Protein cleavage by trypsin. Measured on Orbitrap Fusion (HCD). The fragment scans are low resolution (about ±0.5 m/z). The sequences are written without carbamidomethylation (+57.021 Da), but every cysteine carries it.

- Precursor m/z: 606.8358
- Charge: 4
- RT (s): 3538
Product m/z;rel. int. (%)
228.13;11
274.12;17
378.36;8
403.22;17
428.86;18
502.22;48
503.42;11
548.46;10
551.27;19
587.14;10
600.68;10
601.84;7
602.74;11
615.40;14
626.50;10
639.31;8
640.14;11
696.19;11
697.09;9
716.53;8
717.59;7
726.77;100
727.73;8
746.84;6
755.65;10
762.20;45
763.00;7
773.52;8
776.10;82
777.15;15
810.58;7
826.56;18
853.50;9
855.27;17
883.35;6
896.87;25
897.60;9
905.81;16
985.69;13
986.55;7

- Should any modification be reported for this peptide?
  No, there is none to report.

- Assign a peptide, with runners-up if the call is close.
  ASDVRDTSLRVPPGVTGTIVEVR (confidence 99%)

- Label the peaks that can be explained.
  b(14)²⁺ = 726.77, b(15)²⁺ = 776.10, y(4) = 502.22, b(10)²⁺ or b(16)³⁺ = 551.27, b(16)²⁺ = 826.56, b(17)²⁺ = 855.27, b(3) or y(2) = 274.12, y(3) = 403.22, b(18)²⁺ = 905.81, y(5) = 615.40, y(4) 13C = 503.42, b(11)²⁺ = 600.68, y(6) = 716.53, y(7) = 773.52

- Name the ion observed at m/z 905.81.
  You are looking at b(18)²⁺ at m/z 905.81, which corresponds to the first 18 residues (ASDVRDTSLRVPPGVTGT), charge 2+.

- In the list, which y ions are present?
  y3, y4, y5, y6 and y7.